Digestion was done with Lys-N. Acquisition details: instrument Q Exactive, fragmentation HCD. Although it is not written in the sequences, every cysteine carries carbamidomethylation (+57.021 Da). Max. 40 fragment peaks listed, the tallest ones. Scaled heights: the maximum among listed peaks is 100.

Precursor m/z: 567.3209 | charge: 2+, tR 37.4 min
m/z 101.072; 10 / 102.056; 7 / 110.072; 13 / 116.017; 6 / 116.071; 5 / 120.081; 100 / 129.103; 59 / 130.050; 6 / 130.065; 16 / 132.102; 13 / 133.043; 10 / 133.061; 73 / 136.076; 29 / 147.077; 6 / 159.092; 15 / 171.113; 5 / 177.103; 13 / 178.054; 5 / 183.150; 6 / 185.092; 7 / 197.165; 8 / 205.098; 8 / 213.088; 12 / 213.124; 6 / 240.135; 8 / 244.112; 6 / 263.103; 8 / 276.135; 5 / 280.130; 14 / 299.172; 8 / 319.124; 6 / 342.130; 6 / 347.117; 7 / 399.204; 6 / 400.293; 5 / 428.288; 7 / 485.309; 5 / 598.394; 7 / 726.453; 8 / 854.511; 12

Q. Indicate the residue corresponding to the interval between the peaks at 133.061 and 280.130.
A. Gap: 147.069 | Match: phenylalanine (F) | Residue mass: 147.068

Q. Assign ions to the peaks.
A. 101.07 [Q immonium] | 120.08 [F immonium] | 133.06 [y1] | 171.11 [int. IG] | 177.10 [int. GF-CO] | 205.10 [int. GF] | 263.10 [y2-NH3] | 276.14 [int. AGF] | 280.13 [y2] | 299.17 [int. GLQ] | 400.29 [a4] | 428.29 [b4] | 485.31 [b5] | 598.39 [b6] | 726.45 [b7] | 854.51 [b9]

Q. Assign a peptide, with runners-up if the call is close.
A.
1. KSVIGLQAGFN (prob. 99%)